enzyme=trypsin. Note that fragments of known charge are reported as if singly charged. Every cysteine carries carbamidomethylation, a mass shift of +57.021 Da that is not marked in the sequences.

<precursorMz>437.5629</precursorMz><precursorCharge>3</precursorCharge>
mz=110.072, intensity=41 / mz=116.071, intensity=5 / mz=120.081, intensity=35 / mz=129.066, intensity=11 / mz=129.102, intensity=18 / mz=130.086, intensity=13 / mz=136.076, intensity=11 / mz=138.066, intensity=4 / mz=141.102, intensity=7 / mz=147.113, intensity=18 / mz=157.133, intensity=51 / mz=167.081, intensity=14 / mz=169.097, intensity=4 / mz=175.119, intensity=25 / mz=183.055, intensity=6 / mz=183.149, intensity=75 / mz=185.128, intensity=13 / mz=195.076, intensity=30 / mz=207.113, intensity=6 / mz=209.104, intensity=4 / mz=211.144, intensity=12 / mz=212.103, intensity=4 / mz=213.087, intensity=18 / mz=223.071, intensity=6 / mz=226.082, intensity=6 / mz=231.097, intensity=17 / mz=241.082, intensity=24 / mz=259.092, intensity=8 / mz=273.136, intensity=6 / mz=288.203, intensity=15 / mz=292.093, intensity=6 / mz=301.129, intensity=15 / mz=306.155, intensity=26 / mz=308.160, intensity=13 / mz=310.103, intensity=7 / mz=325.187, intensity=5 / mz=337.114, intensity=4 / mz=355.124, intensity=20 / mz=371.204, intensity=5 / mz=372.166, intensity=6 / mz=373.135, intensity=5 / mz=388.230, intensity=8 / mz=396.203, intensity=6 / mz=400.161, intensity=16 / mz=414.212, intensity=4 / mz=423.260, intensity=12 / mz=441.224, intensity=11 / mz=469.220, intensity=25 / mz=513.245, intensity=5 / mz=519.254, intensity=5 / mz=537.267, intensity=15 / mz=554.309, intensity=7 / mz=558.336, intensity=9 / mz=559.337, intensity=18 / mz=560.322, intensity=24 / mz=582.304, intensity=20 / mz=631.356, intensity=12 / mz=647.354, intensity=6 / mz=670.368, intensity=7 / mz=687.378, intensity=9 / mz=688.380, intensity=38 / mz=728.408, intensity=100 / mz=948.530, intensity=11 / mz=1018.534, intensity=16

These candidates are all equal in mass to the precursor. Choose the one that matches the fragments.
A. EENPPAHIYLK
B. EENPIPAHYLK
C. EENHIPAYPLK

Answer: B
Matched b and y ion counts: 4 for A, 7 for B and 3 for C.

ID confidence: 0.99
Fragment ions:
y1	147.113
y3	423.260
y4	560.322
y5	631.356
y6	728.408
b2	259.092
b3	373.135
y1-H2O	129.102
y1-NH3	130.086
b2-H2O	241.082
b3-H2O	355.124
a2	231.097
PAH internal	306.155
NPI internal	325.187
AHY internal	372.166
HYL internal	414.212
PAHY internal	469.220
PAHYL internal	582.304
H immonium	110.072
Y immonium	136.076